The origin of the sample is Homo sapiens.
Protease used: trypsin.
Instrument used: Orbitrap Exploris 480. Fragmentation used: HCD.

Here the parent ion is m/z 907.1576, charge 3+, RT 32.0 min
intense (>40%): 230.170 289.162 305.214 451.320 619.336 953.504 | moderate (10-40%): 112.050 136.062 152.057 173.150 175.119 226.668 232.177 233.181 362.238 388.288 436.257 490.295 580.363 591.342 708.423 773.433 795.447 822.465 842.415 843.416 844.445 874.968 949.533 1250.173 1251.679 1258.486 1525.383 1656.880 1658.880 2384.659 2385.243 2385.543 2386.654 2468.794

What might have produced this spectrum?
[TMTpro]-GQEPQM[Oxidation]K[TMTpro]ETIMNQEK[TMTpro]
Reliability: 0.98

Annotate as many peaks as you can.
b(3) at 619.336, tag ion at 305.214, y(1) at 451.320, y(5) at 953.504, a(3) at 591.342, b(2) at 490.295, y(4) at 822.465, b(5) at 844.445, y(2) at 580.363, y(3) at 708.423, b(1) at 362.238

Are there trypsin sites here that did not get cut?
1, namely after K7.

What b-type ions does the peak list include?
b1, b2, b3 and b5.

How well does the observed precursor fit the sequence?
The expected m/z is 907.1574, making the error +0.3 ppm.